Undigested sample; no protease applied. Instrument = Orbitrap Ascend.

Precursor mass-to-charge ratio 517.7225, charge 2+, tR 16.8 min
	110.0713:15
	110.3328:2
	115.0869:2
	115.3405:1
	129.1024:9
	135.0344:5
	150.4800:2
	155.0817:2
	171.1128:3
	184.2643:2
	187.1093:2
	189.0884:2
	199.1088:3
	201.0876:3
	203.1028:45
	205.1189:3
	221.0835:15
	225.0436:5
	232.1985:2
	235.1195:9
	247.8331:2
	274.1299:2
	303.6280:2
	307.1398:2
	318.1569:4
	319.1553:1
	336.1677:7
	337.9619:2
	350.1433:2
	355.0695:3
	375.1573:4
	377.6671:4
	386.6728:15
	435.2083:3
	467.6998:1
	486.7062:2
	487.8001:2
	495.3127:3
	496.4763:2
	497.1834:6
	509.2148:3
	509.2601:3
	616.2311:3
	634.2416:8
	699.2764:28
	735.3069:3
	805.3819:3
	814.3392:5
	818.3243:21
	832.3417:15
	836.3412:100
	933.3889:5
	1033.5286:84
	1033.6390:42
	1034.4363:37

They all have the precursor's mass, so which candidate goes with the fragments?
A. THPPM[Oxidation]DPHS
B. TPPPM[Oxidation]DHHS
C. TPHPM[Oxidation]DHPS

Answer: C
Per candidate, the matched b and y ions number 4 for A, 3 for B and 8 for C.

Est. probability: 95%
Peaks accounted for: 110.0713: Imm-H; 171.1128: a2; 199.1088: b2; 203.1028: y2; 235.1195: int PH; 318.1569: b3-H2O; 336.1677: b3; 350.1433: y6++; 497.1834: int HPM[Oxidation]D; 509.2148: parent-NH3++; 699.2764: y6; 814.3392: b7-H2O; 818.3243: y7-H2O; 832.3417: b7; 836.3412: y7; 933.3889: y8; 1034.4363: parent